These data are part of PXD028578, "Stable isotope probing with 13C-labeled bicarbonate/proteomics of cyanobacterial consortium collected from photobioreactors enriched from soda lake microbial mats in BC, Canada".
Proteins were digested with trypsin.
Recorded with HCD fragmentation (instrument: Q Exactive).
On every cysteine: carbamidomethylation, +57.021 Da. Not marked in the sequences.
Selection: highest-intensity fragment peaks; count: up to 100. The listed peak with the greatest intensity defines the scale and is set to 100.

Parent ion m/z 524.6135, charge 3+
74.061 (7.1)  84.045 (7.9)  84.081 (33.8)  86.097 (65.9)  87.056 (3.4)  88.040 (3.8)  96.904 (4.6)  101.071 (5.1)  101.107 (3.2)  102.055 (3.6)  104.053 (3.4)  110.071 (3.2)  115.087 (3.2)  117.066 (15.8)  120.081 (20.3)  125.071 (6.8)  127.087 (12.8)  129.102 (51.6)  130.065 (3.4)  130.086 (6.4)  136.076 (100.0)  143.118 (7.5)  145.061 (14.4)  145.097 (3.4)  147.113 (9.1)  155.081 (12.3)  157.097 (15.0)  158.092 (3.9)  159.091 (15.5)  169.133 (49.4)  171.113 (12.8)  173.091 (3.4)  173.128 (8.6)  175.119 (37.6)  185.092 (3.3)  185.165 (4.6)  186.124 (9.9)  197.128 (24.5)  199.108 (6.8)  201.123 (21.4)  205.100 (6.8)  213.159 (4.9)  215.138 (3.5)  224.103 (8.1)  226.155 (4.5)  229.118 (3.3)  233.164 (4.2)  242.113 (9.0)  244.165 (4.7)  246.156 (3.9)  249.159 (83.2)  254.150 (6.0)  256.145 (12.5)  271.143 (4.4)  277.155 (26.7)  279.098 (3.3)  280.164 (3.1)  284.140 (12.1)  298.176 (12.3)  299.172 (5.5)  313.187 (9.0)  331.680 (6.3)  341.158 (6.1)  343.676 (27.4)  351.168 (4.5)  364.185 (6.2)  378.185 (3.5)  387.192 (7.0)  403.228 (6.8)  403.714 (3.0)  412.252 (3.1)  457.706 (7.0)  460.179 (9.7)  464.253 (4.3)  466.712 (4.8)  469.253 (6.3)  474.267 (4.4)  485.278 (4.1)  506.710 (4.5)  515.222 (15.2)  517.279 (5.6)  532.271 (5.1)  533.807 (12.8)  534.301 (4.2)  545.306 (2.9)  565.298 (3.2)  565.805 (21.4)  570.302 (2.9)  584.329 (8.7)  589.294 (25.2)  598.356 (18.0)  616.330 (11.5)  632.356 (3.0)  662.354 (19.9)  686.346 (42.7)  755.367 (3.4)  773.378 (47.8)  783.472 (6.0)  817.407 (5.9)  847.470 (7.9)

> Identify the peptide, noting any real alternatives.
SGPVTPWGKPTLGM[Oxidation]K (confident, 99%)

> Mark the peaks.
immonium L/I: 86.097
y1-H2O+: 129.102
immonium K-NH3: 84.081
y10++: 565.805
y6+: 662.354
y6-CH4SO+: 598.356
a2+: 117.066
immonium W: 159.091
b2+: 145.061
y10-CH4SO++: 533.807
y11++: 616.330
y1+: 147.113
b3+: 242.113
y11-CH4SO++: 584.329
b3-H2O+: 224.103
y8+: 847.470
y1++: 74.061
y1-NH3+: 130.086
y6++: 331.680
y8-CH4SO+: 783.472
y9++: 517.279
y3+: 351.168
y4+: 464.253
y9-CH4SO++: 485.278
immonium M: 104.053
immonium K: 101.107
y5+: 565.298
Probably co-isolated: YLSPGELDR [z=2] - y1+ 175.119, b2+ 277.155, b3+ 364.185, y3+ 403.228, y4+ 532.271, y5+ 589.294, y6+ 686.346, y7+ 773.378